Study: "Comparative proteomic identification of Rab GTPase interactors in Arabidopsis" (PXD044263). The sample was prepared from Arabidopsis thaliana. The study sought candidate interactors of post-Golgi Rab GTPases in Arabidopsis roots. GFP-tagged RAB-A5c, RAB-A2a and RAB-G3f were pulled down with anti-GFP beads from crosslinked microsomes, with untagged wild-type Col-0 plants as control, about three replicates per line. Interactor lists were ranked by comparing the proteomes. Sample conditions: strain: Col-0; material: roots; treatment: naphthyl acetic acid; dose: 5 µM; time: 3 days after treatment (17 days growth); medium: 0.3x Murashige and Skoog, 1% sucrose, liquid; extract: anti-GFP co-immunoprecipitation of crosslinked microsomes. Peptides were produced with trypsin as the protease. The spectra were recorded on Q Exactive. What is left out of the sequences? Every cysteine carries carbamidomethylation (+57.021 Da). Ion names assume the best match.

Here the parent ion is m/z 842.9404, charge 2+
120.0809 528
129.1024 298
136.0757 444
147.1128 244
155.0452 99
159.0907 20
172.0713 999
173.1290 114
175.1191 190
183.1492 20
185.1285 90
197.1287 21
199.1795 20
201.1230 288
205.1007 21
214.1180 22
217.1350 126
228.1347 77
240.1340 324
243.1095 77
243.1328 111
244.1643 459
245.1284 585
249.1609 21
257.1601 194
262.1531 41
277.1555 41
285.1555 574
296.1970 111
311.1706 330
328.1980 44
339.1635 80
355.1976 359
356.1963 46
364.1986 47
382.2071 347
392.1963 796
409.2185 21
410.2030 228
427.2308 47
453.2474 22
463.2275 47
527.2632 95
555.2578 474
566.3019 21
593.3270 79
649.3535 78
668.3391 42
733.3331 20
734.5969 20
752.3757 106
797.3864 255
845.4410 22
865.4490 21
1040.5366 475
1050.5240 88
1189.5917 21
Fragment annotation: y1 at 147.1128, y2 at 244.1643, y5 at 649.3535, y8 at 1040.5366, b2 at 172.0713, b3 at 285.1555, b4 at 356.1963, b5 at 427.2308, y1-H2O at 129.1024, y3-H2O at 355.1976, b2-NH3 at 155.0452, b4-NH3 at 339.1635, b5-H2O at 409.2185, b5-NH3 at 410.2030, a3 at 257.1601, a4 at 328.1980, internal-LA at 185.1285, internal-AAA at 214.1180, internal-FP-CO at 217.1350, internal-NL at 228.1347, internal-IE at 243.1328, internal-FP at 245.1284, internal-YI-CO at 249.1609, internal-YI at 277.1555, internal-FPF at 392.1963, internal-PFFY at 555.2578, internal-PFFYI at 668.3391, internal-PFFYIE at 797.3864, F immonium at 120.0809, Y immonium at 136.0757
Proposed peptide: GNLAAAFPFFYIEPK, almost certain, 99%
Formula: C84H117N17O20 | Explained intensity: 76% | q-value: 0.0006 | Precursor neutral mass: 1683.866 Da